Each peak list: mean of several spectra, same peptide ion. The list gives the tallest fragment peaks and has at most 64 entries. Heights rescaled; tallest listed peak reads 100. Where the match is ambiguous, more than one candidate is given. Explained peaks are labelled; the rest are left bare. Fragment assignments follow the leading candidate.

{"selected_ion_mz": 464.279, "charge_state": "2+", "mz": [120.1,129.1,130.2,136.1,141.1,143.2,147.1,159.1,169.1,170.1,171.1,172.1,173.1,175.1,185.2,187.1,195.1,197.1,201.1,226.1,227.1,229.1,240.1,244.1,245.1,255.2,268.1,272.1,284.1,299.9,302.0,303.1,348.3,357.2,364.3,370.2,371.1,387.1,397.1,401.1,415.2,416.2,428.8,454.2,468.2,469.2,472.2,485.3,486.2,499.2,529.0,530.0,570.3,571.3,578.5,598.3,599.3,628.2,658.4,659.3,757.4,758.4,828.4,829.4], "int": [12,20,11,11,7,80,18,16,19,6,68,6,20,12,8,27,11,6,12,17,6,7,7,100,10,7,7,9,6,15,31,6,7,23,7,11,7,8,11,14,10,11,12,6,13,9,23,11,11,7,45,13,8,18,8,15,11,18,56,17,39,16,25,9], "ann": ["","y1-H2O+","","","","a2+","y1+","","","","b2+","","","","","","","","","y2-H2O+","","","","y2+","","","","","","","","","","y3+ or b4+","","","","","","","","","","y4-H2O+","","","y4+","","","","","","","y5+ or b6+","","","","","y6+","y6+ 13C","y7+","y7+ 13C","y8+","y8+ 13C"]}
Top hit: VAVSVDLPK
Posterior probability: 0.99
Modifications: none
Chemical formula: C42H74N10O13
Theoretical neutral mass: 926.5437 Da
Intensity explained: 49%
Stretches of unproven order: S4-V5, D6-L7

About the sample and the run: The sample is from Zea mays. MS/MS fragmentation: HCD. Fragment tolerance: 0.5 m/z.